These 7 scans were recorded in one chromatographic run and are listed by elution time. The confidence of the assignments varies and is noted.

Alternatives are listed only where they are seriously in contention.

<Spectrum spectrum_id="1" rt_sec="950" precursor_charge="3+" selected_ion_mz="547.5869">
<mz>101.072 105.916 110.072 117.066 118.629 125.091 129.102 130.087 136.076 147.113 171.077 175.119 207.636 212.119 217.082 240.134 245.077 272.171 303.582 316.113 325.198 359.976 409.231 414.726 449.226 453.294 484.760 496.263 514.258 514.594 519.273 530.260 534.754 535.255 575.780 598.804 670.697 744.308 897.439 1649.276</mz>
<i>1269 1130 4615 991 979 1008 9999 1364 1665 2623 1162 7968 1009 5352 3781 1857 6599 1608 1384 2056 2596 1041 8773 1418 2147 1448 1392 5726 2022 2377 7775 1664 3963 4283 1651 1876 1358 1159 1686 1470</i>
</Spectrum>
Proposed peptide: DEAEKPARPC[Trioxidation]SPHR (85%)
Ions assigned: immonium H 110.072, y1 175.119, a2 217.082, b2 245.077, b3 316.113, PAR internal 325.198, y3 409.231, b8(2+) 449.226, KPAR internal 453.294, y4 496.263, y9(2+) 534.754, y9(2+) isotope 535.255, y10(2+) 598.804, y6 744.308, b8 897.439

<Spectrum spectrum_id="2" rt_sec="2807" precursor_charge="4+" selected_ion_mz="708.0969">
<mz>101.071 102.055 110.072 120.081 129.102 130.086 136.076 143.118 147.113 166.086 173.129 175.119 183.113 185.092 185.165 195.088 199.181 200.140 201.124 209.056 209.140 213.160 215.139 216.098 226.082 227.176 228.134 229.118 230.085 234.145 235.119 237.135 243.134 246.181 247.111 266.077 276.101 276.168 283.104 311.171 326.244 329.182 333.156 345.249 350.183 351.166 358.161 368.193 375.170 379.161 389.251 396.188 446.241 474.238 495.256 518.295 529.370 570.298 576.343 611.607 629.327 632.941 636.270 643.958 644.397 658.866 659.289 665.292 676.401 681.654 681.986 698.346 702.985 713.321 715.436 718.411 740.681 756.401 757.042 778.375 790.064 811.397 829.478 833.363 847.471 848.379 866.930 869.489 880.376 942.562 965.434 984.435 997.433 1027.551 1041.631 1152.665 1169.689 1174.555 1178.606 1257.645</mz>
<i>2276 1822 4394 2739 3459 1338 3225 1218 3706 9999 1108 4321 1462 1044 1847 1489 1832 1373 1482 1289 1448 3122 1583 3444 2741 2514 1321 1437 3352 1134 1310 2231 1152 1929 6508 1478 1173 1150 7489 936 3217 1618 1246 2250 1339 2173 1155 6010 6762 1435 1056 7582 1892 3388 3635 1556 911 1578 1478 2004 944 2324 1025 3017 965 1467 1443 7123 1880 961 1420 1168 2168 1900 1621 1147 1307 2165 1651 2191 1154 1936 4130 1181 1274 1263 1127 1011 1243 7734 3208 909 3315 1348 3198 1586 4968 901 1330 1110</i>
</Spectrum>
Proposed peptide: PSVYHEPSSIGSM[Oxidation]ALTESALSQHGLSK (90%)
Ions assigned: immonium Q 101.071, immonium E 102.055, immonium H 110.072, y1-18 129.102, y1-17 130.086, immonium Y 136.076, y1 147.113, b2 185.092, y2 234.145, y12(2+) 629.327, b6 713.321, y7 756.401, y17(2+) 866.930, y8 869.489, b9 984.435, y10 1027.551, y12 1257.645

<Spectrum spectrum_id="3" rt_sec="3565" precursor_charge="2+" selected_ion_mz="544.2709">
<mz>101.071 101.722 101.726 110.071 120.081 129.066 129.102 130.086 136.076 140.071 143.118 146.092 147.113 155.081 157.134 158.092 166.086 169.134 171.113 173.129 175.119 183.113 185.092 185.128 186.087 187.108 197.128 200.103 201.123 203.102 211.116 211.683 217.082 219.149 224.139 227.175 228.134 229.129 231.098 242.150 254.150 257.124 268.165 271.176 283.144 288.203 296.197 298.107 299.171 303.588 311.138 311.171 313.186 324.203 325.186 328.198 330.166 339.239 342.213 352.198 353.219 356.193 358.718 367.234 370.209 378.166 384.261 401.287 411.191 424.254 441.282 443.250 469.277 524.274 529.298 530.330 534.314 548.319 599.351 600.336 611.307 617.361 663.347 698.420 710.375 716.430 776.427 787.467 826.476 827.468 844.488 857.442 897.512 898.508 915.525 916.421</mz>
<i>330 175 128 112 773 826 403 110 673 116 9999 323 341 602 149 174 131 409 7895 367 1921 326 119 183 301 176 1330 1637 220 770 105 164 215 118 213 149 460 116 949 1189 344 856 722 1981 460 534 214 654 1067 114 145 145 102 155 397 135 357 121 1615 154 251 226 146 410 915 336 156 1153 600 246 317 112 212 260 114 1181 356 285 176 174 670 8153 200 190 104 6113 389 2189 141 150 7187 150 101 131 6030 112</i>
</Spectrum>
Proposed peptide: TEFVSLLC[Trioxidation]K (40%)
Ions assigned: immonium F 120.081, y1-18 129.102, y1-17 130.086, y1 147.113, a2 203.102, b2 231.098, y2 298.107, b3 378.166, y3 411.191, y4 524.274, y5 611.307, y6 710.375, y7 857.442

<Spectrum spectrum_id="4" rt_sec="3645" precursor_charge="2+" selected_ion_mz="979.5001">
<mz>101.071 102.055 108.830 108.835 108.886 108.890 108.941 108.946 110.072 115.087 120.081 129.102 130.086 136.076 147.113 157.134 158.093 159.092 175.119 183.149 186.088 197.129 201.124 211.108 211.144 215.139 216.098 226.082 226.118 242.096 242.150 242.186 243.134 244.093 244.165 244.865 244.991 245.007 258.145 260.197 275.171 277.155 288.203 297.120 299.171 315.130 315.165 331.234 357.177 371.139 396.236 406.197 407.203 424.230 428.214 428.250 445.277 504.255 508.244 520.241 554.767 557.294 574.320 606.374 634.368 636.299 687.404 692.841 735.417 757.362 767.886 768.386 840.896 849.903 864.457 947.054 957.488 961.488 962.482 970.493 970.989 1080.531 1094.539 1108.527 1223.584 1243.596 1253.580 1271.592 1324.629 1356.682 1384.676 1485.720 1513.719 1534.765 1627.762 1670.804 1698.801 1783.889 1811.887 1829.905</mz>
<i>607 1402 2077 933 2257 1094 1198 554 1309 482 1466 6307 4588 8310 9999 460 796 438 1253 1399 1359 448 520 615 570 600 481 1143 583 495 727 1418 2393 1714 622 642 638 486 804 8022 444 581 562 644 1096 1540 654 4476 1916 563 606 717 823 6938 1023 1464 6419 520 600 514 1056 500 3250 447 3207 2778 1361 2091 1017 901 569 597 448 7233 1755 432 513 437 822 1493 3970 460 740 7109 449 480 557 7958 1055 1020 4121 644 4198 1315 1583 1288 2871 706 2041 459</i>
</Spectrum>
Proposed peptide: LN[Ammonia-loss]GRPITEDEYLENALK (70%)
Ions assigned: immonium E 102.055, y1-18 129.102, y1-17 130.086, immonium Y 136.076, y1 147.113, NA-28 internal 158.093, PI-28 internal 183.149, NA internal 186.088, IT-18 internal 197.129, b2 211.108, PI internal 211.144, IT internal 215.139, EN-28 internal 216.098, EN-18 internal 226.082, y2-18 242.186, LE internal 243.134, EN internal 244.093, y2 260.197, YL internal 277.155, ENA-18 internal 297.120, NAL internal 299.171, ENA internal 315.130, y3 331.234, LEN internal 357.177, a4 396.236, EYL internal 406.197, b4-17 407.203, b4 424.230, LENA internal 428.214, y4-17 428.250, y4 445.277, b5-17 504.255, YLEN internal 520.241, b10(2+) 554.767, y5-17 557.294, y5 574.320, a6 606.374, b6 634.368, b11(2+) 636.299, y6 687.404, b12(2+) 692.841, b7 735.417, b13(2+) 757.362, y13(2+) 767.886, y13(2+) isotope 768.386, b15-18(2+) 840.896, b15(2+) 849.903, b8 864.457, y8-17 962.482, p-18(2+) 970.493, p-17(2+) 970.989, a10 1080.531, y9 1094.539, b10 1108.527, y10 1223.584, a11 1243.596, b11-18 1253.580, b11 1271.592, y11 1324.629, a12 1356.682, b12 1384.676, a13 1485.720, b13 1513.719, y13 1534.765, b14 1627.762, a15 1670.804, b15 1698.801, a16 1783.889, b16 1811.887

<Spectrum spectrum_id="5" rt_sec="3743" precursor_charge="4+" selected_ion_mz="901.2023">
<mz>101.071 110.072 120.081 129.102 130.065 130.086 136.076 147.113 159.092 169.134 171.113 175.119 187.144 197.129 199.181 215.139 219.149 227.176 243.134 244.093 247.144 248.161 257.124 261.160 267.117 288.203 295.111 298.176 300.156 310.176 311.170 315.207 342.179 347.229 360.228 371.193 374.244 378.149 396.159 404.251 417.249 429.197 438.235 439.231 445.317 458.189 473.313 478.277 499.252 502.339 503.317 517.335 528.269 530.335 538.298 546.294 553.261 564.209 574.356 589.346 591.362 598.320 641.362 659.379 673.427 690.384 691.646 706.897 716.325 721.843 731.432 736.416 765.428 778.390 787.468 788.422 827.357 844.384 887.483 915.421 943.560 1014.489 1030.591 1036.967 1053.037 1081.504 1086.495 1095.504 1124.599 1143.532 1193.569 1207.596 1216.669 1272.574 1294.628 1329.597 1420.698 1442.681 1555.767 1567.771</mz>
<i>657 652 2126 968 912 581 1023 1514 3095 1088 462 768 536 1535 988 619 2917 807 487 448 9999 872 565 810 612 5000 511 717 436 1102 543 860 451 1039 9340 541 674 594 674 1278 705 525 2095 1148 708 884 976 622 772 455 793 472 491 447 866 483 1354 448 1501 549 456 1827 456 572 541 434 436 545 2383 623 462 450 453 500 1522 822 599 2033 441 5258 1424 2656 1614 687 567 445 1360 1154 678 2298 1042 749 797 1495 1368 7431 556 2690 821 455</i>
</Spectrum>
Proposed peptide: LGVHALSC[Trioxidation]HGWVLGEHGDSSVPVWSGVNVAGVSLK (30%)
Ions assigned: immonium H 110.072, y1-18 129.102, y1-17 130.086, y1 147.113, immonium W 159.092, b2 171.113, y4-17(2+) 215.139, y3 347.229, b5 478.277, y5 503.317, y6 574.356, b6 591.362, y7 673.427, y14(2+) 706.897, y8 787.468, y10 943.560, y11 1030.591, b20-18(2+) 1036.967, b21-18(2+) 1086.495, b21(2+) 1095.504, b23(2+) 1193.569, y12 1216.669

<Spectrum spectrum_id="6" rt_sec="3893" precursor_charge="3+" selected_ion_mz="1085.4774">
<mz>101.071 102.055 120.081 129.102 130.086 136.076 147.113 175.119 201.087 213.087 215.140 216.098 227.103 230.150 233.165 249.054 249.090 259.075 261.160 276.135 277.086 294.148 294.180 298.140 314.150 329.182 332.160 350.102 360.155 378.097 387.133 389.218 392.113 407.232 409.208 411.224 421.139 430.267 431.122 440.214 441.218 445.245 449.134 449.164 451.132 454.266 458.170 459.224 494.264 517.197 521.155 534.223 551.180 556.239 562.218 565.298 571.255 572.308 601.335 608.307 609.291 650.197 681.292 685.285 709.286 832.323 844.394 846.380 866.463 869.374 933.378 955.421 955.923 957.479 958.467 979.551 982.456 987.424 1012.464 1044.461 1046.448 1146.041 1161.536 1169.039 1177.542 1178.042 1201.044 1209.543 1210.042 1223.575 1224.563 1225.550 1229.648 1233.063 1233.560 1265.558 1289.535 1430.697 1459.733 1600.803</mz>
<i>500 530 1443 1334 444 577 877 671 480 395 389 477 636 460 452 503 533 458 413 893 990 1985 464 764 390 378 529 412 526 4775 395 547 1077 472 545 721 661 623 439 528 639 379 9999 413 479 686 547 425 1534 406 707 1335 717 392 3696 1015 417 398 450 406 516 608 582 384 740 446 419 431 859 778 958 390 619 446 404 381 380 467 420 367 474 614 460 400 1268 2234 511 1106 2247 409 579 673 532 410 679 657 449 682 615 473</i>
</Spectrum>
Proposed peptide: M[Oxidation]EDEEGPEYGKPDFVLLDQLTM[Dioxidation]EDFMK (25%); alternatively M[Oxidation]EDEEGPEYGKPDFVLLDQLTMEDFM[Dioxidation]K (10%)
Ions assigned, taking the likeliest candidate: immonium Q 101.071, immonium E 102.055, immonium F 120.081, y1-18 129.102, y1-17 130.086, immonium Y 136.076, y1 147.113, b2-64 213.087, a2 249.090, b2-18 259.075, b2 277.086, b3 392.113, b4 521.155, b5 650.197, y6 832.323, y7 933.378, y8 1046.448, b20(2+) 1161.536, y10 1289.535

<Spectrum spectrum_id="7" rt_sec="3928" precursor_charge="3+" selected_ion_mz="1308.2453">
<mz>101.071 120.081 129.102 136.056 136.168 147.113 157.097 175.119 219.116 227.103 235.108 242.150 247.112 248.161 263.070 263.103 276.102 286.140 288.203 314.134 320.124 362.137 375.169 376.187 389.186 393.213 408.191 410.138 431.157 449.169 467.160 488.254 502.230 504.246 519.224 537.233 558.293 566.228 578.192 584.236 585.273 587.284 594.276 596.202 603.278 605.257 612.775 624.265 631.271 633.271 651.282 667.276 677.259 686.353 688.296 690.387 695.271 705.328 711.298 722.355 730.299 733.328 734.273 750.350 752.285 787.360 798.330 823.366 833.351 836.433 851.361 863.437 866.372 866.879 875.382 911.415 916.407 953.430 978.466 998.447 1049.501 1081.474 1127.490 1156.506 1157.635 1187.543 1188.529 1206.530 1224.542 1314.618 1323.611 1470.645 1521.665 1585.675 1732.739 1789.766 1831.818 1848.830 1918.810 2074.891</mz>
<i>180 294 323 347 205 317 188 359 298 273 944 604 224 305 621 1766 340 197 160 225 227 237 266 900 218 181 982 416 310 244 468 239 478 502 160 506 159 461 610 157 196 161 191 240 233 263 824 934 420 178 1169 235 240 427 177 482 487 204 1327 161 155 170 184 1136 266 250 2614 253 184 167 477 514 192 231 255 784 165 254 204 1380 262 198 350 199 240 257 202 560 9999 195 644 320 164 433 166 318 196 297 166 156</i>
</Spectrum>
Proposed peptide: DFLQM[Dioxidation]VLDAQHSMNSVGVEGFDM[Oxidation]VPESLSSSEC[Carbamidomethyl]TK (85%)
Ions assigned: immonium Q 101.071, immonium F 120.081, y1-18 129.102, y1 147.113, VG internal 157.097, M[Oxidation]V-28 internal 219.116, PE internal 227.103, a2 235.108, LQ internal 242.150, M[Oxidation]V internal 247.112, y2 248.161, DM[Oxidation] internal 263.070, b2 263.103, GVE internal 286.140, PES internal 314.134, GFD internal 320.124, DM[Oxidation]V internal 362.137, b3 376.187, y3 408.191, FDM[Oxidation] internal 410.138, EGFD internal 449.169, GFDM[Oxidation] internal 467.160, b4 504.246, y4-18 519.224, y4 537.233, y11(2+) 612.775, y5 624.265, b5 667.276, y6 711.298, y7 798.330, b15-18(2+) 866.372, y15(2+) 866.879, b15(2+) 875.382, y8 911.415, b16-17(2+) 916.407, b17(2+) 953.430, y9 998.447, y10 1127.490, y11-18 1206.530, y11 1224.542, y12 1323.611, y13 1470.645, y14-64 1521.665, y14 1585.675, y15 1732.739, y16 1789.766, b16 1848.830, y17 1918.810, y19 2074.891

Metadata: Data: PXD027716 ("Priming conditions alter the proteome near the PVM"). Taxon: Mus musculus. Proteolytic enzyme: trypsin. Spectra were acquired by HCD fragmentation; the instrument was Q Exactive HF.